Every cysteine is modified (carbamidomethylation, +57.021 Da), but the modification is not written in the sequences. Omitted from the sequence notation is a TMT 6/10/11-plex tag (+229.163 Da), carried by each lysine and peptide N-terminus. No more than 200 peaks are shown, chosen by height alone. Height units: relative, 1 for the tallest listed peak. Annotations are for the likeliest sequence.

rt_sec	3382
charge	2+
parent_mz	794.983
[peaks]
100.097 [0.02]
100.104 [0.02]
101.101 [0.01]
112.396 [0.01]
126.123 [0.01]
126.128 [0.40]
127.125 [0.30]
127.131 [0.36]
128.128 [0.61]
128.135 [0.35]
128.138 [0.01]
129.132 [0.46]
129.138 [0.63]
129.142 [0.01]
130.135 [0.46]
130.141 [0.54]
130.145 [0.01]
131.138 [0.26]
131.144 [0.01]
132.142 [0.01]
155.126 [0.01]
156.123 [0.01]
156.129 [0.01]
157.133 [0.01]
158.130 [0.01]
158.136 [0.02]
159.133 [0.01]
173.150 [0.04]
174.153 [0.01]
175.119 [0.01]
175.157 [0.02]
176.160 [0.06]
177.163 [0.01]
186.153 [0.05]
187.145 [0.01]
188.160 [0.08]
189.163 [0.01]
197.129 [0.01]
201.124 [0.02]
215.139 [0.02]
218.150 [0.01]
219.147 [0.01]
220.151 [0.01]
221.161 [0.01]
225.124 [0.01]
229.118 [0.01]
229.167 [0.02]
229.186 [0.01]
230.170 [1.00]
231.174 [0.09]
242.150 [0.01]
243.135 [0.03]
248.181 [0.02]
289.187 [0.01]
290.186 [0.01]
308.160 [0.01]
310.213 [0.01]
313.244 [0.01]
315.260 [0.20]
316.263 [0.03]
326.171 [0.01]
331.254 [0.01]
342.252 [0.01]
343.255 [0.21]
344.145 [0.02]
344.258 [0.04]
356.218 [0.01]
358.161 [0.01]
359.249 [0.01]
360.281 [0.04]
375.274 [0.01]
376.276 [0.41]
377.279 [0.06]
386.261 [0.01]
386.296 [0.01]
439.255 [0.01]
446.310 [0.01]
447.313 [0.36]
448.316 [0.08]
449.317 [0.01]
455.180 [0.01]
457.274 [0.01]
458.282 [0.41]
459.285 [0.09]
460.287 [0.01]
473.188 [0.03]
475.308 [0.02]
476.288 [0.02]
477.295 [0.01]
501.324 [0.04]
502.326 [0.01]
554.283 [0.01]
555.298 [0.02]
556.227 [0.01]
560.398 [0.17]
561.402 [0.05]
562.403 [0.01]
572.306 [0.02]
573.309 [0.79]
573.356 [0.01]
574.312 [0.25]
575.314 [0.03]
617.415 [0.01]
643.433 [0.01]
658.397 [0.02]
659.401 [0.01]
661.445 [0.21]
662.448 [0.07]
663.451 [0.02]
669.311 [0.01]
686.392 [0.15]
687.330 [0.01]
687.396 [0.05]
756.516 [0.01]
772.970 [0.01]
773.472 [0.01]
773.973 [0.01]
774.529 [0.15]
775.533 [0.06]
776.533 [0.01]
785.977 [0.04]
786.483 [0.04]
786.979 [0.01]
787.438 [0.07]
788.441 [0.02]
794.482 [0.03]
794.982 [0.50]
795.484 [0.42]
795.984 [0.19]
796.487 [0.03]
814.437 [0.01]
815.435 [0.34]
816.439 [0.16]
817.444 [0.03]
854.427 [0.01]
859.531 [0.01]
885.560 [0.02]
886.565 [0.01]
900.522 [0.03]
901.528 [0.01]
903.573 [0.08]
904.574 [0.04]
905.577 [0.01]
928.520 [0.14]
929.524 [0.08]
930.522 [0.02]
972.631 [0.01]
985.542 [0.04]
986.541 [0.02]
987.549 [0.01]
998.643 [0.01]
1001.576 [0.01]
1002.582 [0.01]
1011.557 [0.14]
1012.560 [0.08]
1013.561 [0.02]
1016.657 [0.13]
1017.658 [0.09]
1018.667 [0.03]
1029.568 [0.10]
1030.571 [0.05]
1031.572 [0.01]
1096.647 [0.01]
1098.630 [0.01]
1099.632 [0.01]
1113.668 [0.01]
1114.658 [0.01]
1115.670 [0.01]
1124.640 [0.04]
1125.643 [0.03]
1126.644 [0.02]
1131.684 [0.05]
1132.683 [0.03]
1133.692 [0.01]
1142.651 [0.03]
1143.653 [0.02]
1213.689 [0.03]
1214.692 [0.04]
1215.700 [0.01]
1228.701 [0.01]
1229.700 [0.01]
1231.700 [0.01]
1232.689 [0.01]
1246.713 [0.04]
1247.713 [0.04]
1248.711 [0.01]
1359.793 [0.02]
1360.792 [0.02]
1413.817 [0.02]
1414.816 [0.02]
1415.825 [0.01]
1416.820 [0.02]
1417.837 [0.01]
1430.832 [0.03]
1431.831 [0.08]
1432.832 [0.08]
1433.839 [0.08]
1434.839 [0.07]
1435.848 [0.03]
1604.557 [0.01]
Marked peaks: 376.276 = y1, 447.313 = y2, 560.398 = y3, 661.445 = y4, 774.529 = y5, 903.573 = y6, 1016.657 = y7, 1131.684 = y8, 1246.713 = y9, 343.255 = b1, 458.282 = b2, 573.309 = b3, 686.392 = b4, 815.435 = b5, 928.520 = b6, 1029.568 = b7, 1142.651 = b8, 1213.689 = b9, 359.249 = y1-NH3, 643.433 = y4-H2O, 756.516 = y5-H2O, 885.560 = y6-H2O, 998.643 = y7-H2O, 1113.668 = y8-H2O, 1114.658 = y8-NH3, 1228.701 = y9-H2O, 555.298 = b3-H2O, 1011.557 = b7-H2O, 1124.640 = b8-H2O, 315.260 = a1, 658.397 = a4, 787.438 = a5, 900.522 = a6, 1001.576 = a7, 785.977 = p-H2O(2+), 794.982 = p(2+), 187.145 = internal LT-CO, 197.129 = internal LT-H2O, 201.124 = internal DL-CO, 215.139 = internal LT, 225.124 = internal LE-H2O, 229.118 = internal DL, 243.135 = internal LE, 344.145 = internal DDL, 356.218 = internal LEL, 358.161 = internal DLE, 473.188 = internal DDLE, 230.170 = intact tag, 126.123 = reporter, 126.128 = reporter, 127.125 = reporter, 127.131 = reporter, 128.128 = reporter, 128.135 = reporter, 128.138 = reporter, 129.132 = reporter, 129.138 = reporter, 129.142 = reporter, 130.135 = reporter, 130.141 = reporter, 130.145 = reporter, 131.138 = reporter, 131.144 = reporter, 132.142 = reporter+i, 231.174 = intact tag+i, 316.263 = a1+i, 344.258 = b1+i, 377.279 = y1+i, 448.316 = y2+i, 449.317 = y2+2i, 459.285 = b2+i, 460.287 = b2+2i, 561.402 = y3+i, 562.403 = y3+2i, 574.312 = b3+i, 575.314 = b3+2i, 659.401 = a4+i, 662.448 = y4+i, 663.451 = y4+2i, 687.396 = b4+i, 775.533 = y5+i, 776.533 = y5+2i, 786.483 = p-H2O(2+)+i, 786.979 = p-H2O(2+)+2i, 788.441 = a5+i, 795.484 = p(2+)+i, 795.984 = p(2+)+2i, 796.487 = p(2+)+3i, 816.439 = b5+i, 817.444 = b5+2i, 886.565 = y6-H2O+i, 901.528 = a6+i, 904.574 = y6+i, 905.577 = y6+2i, 929.524 = b6+i, 930.522 = b6+2i, 1002.582 = a7+i, 1012.560 = b7-H2O+i, 1013.561 = b7-H2O+2i, 1017.658 = y7+i, 1018.667 = y7+2i, 1030.571 = b7+i, 1031.572 = b7+2i, 1115.670 = y8-NH3+i, 1125.643 = b8-H2O+i, 1126.644 = b8-H2O+2i, 1132.683 = y8+i, 1133.692 = y8+2i, 1143.653 = b8+i, 1214.692 = b9+i, 1215.700 = b9+2i, 1229.700 = y9-H2O+i, 1247.713 = y9+i, 1248.711 = y9+2i
Best candidate: IDDLELTLAK
Confidence in the match: very strong
Chemical formula: C66[13C]8H127N13[15N]2O22; Intensity explained: 90%; Bonds covered: 9 of 9; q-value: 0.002; Observed mass: 1587.951 Da; Residues whose order the peaks leave open: none

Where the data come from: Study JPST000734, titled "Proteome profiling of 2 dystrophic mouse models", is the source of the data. The sample is from Mus musculus. Conditions of this sample: strain: C57BL/6 background; material: tibialis anterior muscle; health: mixed: healthy and Duchenne muscular dystrophy models; multiplexed genotypes: wild type, mdx, mdx52 (3 mice each); fraction: IEF fraction 17. The protease used was trypsin. Run on Q Exactive, fragmented with HCD.